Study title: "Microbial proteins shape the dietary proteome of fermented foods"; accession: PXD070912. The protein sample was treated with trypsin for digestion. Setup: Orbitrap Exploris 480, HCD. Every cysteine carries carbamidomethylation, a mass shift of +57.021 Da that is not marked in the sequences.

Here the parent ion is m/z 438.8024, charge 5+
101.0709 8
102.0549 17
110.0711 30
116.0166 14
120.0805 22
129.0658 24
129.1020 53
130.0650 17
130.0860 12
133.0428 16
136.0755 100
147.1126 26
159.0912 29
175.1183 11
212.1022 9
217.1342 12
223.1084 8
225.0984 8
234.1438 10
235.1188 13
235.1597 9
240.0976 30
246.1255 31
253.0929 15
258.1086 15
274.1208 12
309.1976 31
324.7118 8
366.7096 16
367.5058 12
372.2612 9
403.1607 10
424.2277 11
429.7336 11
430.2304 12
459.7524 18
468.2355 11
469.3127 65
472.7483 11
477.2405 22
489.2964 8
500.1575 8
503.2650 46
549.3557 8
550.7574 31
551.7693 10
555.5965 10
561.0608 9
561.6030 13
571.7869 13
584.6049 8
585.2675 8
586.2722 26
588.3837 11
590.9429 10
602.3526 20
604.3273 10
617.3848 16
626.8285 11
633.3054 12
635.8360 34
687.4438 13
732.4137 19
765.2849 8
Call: EQYSCDHPPASWDWRKK 0.99
Mods: only the fixed ones | Elemental formula: C97H136N28O29S | Precursor error: +0.3 ppm | Explained intensity: 56% | Bonds covered: 8 of 16 | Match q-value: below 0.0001 | Precursor neutral mass: 2188.976 Da | Stretches of unproven order: E1-Q2, Y3-S4, C5-H7, P8-A10, W14-K16
Peak assignments:
  136.0755 imm Y
  129.1020 y1-H2O
  503.2650 y7^2
  635.8360 y10^2
  309.1976 y4^2
  246.1255 internal-SW-CO
  110.0711 imm H
  240.0976 b2-H2O
  159.0912 imm W
  147.1126 y1
  732.4137 y5
  459.7524 y6^2
  102.0549 a1
  617.3848 y4
  366.7096 y5^2
  133.0428 imm C(cam)
  258.1086 b2
  253.0929 internal-DH
  235.1188 internal-HP
  561.6030 y13^3
  130.0860 y1-NH3
  274.1208 internal-SW
  626.8285 y10-H2O^2
  424.2277 y10^3
  403.1607 b3-H2O
  225.0984 internal-DH-CO
  101.0709 imm Q
  500.1575 internal-SCDH